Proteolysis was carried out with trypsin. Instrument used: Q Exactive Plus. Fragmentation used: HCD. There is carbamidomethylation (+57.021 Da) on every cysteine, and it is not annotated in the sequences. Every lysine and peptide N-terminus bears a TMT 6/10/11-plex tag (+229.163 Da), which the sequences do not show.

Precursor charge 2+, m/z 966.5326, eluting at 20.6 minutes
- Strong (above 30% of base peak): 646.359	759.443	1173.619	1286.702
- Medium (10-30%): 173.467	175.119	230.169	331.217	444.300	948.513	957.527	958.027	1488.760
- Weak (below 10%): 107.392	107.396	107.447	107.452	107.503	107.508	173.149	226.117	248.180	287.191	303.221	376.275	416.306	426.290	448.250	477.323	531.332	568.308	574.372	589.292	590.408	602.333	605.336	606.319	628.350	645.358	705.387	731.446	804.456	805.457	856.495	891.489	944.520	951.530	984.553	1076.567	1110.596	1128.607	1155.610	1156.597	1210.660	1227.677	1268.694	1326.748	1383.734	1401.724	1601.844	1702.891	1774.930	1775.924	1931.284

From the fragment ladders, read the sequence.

With m/z 966.5326 and charge 2+, the precursor has a neutral mass of 1931.051 Da.

Starting from water plus a proton (19.018), the y series reads from the C-terminus:
y1 175.119: +156.101 = R
y(n) 448.250: +273.131 = perhaps C(+57.02) + L/I, or S + W (order unknown)
y(n) 606.319: +158.069 = perhaps A + S, or G + T (order unknown)
y(n) 705.387: +99.068 = V
y(n) 804.456: +99.069 = V
y(n) 891.489: +87.033 = S
y(n) 948.513: +57.024 = G
y(n) 1076.567: +128.054 = Q
y(n) 1173.619: +97.052 = P
y(n) 1286.702: +113.083 = L/I
y(n) 1401.724: +115.022 = D
y(n) 1488.760: +87.036 = S
y(n) 1601.844: +113.084 = L/I
What remains between the final y ion and the whole peptide (MH+)? 330.21 = T with the terminal +229.16

b series, read from the N-terminus, starting from a proton (1.007):
b1 331.217: +330.210 = T with the terminal +229.16
b2 444.300: +113.083 = L/I
b3 531.332: +87.032 = S
b4 646.359: +115.027 = D
b5 759.443: +113.084 = L/I
b6 856.495: +97.052 = P
b7 984.553: +128.058 = Q
b9 1128.607: +144.054 = perhaps G + S (order unknown)
b10 1227.677: +99.070 = V
b11 1326.748: +99.071 = V

These steps get as far as TLSDLPQGSVV<gap 158.069><gap 273.131>R, leaving the gaps open. L = Leu or Ile.

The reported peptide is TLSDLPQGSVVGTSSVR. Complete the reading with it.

158.069: GT, 158.069 by calculation
273.131: SSV, 273.132 by calculation
Peptide mass: 1931.053 Da (calculated).

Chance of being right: 0.99
Annotated peaks: 175.119 (y1), 448.250 (y4), 606.319 (y6), 705.387 (y7), 804.456 (y8), 891.489 (y9), 948.513 (y10), 1076.567 (y11), 1173.619 (y12), 1286.702 (y13), 1401.724 (y14), 1488.760 (y15), 1601.844 (y16), 331.217 (b1), 444.300 (b2), 531.332 (b3), 646.359 (b4), 759.443 (b5), 856.495 (b6), 984.553 (b7), 1128.607 (b9), 1227.677 (b10), 1326.748 (b11), 589.292 (y6-NH3), 1155.610 (y12-H2O), 1156.597 (y12-NH3), 1268.694 (y13-H2O), 426.290 (b2-H2O), 628.350 (b4-H2O), 1110.596 (b9-H2O), 303.221 (a1), 416.306 (a2), 731.446 (a5), 957.527 (p-H2O 2+), 958.027 (p-NH3 2+), 226.117 (internal PQ), 568.308 (internal PQGSVV), 230.169 (tag ion), 805.457 (y8 13C)